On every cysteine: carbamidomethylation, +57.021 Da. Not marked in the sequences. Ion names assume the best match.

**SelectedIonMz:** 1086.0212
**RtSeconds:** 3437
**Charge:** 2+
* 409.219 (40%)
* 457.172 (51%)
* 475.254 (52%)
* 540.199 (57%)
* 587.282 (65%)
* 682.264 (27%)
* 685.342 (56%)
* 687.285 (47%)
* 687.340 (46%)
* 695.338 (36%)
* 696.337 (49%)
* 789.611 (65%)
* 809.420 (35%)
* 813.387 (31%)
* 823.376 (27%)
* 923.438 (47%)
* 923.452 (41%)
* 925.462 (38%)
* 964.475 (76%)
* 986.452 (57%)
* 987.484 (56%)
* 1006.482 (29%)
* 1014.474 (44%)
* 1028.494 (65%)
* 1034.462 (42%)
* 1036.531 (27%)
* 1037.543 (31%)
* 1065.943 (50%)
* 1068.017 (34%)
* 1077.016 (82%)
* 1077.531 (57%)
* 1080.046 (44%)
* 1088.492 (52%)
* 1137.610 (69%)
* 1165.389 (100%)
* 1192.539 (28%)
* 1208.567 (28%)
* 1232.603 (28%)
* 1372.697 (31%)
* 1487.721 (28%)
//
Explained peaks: 409.219 [y3], 695.338 [y6], 923.452 [y8], 1036.531 [y9], 685.342 [b6], 1034.462 [b9], 1077.016 [parent-H2O(2+)], 1077.531 [parent-NH3(2+)], 1037.543 [y9+i]
Proposed sequence: LSQEQVDSFTLDINTAYAR - 90%
Modified residues: none
Chemical formula: C94H147N25O34
Error: -12.1 ppm
Share of listed intensity explained: 22%

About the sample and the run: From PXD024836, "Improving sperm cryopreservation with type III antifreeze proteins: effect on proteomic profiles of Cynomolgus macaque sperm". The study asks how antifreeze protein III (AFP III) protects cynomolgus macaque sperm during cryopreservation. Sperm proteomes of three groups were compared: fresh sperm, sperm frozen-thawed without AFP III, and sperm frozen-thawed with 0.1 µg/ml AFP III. Sample conditions: organism: Macaca fascicularis; material: sperm. The digestion used trypsin. Instrument = timsTOF Pro.